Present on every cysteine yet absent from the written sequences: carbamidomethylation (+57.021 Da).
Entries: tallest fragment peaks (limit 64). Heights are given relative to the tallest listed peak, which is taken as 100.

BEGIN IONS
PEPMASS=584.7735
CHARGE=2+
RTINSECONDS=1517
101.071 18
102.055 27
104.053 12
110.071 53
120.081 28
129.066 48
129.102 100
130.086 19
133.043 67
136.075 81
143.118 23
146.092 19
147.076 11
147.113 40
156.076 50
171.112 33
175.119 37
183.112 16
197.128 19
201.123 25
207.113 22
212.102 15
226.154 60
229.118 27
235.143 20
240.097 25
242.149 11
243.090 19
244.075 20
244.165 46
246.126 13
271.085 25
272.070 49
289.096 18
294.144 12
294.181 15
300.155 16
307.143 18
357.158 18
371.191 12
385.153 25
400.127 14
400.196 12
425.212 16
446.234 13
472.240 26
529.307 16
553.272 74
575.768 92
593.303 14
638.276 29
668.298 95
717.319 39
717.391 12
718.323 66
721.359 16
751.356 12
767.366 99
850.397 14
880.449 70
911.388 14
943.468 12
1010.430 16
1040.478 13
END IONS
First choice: QCIVDQYSR (0.99)
Modified residues: only the fixed ones
Mass error: -1.5 ppm
Share of listed intensity explained: 39%
Bonds covered: 7 of 8
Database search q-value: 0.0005
Source protein: Endothelin-converting enzyme 1-like (LOC116294768, A0A6P8HST7)
Measured neutral mass: 1167.532 Da
Peptide ends: one end was not made by the enzyme
Residues whose order the peaks leave open: Y7-S8
Assignments: {"101.071": "a_1", "133.043": "imm(C(cam))", "136.075": "imm(Y)", "175.119": "y_1", "271.085": "b_2-H2O", "272.070": "b_2-NH3", "289.096": "b_2", "385.153": "b_3-NH3", "425.212": "y_3", "553.272": "y_4", "575.768": "precursor-H2O^2+", "668.298": "y_5", "767.366": "y_6", "880.449": "y_7", "1040.478": "y_8"}

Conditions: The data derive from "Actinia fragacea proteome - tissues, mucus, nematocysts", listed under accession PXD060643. Species: Actinia fragacea. Sample conditions: extract: SDT buffer protein extract, trypsin digest. Digest: trypsin. Recorded on Q Exactive HF.